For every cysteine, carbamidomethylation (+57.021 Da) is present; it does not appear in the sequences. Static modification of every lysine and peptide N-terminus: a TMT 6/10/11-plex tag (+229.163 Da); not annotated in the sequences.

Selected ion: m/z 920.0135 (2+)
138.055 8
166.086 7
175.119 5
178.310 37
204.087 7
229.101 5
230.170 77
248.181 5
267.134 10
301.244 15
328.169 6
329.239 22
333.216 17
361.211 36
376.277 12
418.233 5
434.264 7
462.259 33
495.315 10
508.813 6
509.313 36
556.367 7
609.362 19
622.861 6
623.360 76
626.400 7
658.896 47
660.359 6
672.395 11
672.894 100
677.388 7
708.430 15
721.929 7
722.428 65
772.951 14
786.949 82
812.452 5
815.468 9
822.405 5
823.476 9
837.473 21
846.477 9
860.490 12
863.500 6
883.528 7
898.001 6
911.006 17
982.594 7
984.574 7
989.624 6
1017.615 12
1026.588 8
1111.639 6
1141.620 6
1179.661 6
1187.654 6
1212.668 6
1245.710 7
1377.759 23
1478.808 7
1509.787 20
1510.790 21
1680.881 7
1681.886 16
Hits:
- MTPTKPMVVETF: 99%
PTMs: only the fixed ones; Molecular formula: C78[13C]8H141N15[15N]2O22S2; Calculated monoisotopic mass: 1838.0088 Da; Error: +2.0 ppm; Matched intensity: 58%; Stretches of unproven order: P3-T4, P6-M7
Labelled peaks: 166.086 -> y1; 229.101 -> PM internal; 230.170 -> whole tag; 267.134 -> y2; 328.169 -> PMV internal; 333.216 -> a1; 361.211 -> b1; 434.264 -> a2; 462.259 -> b2; 556.367 -> PTK internal; 623.360 -> b7^2; 660.359 -> b4; 672.894 -> b8^2; 722.428 -> b9^2; 786.949 -> b10^2; 822.405 -> y7; 837.473 -> b11^2; 883.528 -> PTKPMV internal; 911.006 -> prec-H2O^2; 989.624 -> a5; 1017.615 -> b5; 1179.661 -> y8; 1245.710 -> b7; 1377.759 -> y10; 1478.808 -> y11

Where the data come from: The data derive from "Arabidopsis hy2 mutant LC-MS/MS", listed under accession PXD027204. Species sampled: Arabidopsis thaliana. Enzyme: trypsin. Tandem mass spectra were obtained on Orbitrap Fusion Lumos by means of HCD fragmentation.